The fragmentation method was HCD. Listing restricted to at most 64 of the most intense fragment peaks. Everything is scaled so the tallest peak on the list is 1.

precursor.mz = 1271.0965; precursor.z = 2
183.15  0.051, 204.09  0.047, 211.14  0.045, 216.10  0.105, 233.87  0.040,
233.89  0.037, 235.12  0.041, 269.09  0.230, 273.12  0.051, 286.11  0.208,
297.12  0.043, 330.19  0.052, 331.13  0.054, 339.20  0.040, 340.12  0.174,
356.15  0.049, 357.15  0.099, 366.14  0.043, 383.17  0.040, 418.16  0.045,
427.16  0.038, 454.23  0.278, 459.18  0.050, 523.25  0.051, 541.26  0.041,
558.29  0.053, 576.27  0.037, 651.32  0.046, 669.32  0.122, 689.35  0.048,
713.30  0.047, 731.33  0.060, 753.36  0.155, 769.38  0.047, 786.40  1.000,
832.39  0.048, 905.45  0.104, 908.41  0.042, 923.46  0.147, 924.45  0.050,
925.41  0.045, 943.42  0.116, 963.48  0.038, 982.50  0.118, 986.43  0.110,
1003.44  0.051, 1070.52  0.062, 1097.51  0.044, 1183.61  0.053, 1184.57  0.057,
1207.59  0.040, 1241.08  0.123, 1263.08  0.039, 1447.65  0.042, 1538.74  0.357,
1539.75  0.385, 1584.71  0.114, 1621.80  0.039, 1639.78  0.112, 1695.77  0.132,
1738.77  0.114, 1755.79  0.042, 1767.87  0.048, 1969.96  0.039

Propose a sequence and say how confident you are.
{"[Carbamyl]-QGGASQSDKTPEELFHPLGADSQV": "secure, 99%"}

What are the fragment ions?
183.15 internal PL-28, 211.14 internal PL, 216.10 internal SQ, 235.12 internal HP, 269.09 b3-17, 273.12 internal GGAS, 286.11 b3, 331.13 internal QSD, 339.20 internal PLGA, 340.12 b4-17, 356.15 internal PEE, 357.15 b4, 418.16 internal SQSD, 427.16 b5-17, 454.23 internal PLGAD, 541.26 internal PLGADS, 576.27 y6, 689.35 y7, 753.36 internal PEELFH, 769.38 y8-17, 786.40 y8, 905.45 y9-18, 923.46 y9, 986.43 b10-17, 1003.44 b10, 1070.52 y10, 1183.61 y11, 1538.74 y14, 1539.75 y14 iso1, 1621.80 y15-18, 1639.78 y15, 1738.77 b16-17, 1755.79 b16, 1767.87 y16, 1969.96 y18

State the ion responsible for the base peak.
The signal at m/z 786.40 corresponds to y8, namely the last 8 residues (PLGADSQV), charge 1+.

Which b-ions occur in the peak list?
b3, b4, b10 and b16.

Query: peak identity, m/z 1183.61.
m/z 1183.61 is due to y11, that is, the last 11 residues (LFHPLGADSQV), charge 1+.